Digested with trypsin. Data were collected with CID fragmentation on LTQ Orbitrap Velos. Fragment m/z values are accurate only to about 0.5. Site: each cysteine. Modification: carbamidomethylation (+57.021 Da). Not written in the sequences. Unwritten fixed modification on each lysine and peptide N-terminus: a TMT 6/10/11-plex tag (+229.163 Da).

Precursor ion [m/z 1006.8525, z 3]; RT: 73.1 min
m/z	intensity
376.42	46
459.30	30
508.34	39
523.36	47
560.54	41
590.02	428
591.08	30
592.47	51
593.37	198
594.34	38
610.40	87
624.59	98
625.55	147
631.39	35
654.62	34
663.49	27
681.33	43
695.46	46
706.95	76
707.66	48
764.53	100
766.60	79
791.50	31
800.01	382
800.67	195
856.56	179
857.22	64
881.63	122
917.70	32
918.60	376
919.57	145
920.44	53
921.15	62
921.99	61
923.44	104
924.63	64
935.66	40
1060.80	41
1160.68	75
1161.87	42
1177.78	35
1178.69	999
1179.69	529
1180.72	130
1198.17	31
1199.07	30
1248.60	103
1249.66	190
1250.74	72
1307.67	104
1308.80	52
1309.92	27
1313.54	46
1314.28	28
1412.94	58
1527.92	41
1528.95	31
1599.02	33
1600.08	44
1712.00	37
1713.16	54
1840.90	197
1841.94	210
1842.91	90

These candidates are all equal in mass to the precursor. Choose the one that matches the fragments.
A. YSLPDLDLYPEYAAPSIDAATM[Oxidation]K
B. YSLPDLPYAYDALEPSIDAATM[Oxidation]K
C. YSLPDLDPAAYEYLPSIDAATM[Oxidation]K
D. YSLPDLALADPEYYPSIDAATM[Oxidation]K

Pick B, YSLPDLPYAYDALEPSIDAATM[Oxidation]K. Matching the b and y ions to the spectrum gives 15 for A, 20 for B, 12 for C and 13 for D.

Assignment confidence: 0.99
Explained peaks:
y(1): 376.42
y(2): 523.36
y(9)(2+) or b(8)(2+): 590.02
b(3): 593.37
b(3) isotope: 594.34
y(3): 624.59
b(9)(2+): 625.55
y(10)(2+): 654.62
y(4): 695.46
b(11)(2+): 764.53
y(5): 766.60
b(12)(2+): 800.01
b(13)(2+): 856.56
y(6): 881.63
b(6): 918.60
b(6) isotope: 919.57
b(17)-18(2+): 1060.80
y(9) or b(8): 1178.69
b(20)(2+): 1198.17
b(21)(2+): 1248.60
b(9): 1249.66
b(9) isotope: 1250.74
y(10): 1307.67
y(10) isotope: 1308.80
b(10): 1412.94
b(11): 1527.92
b(11) isotope: 1528.95
b(12): 1599.02
b(13): 1712.00
y(15) or b(14): 1840.90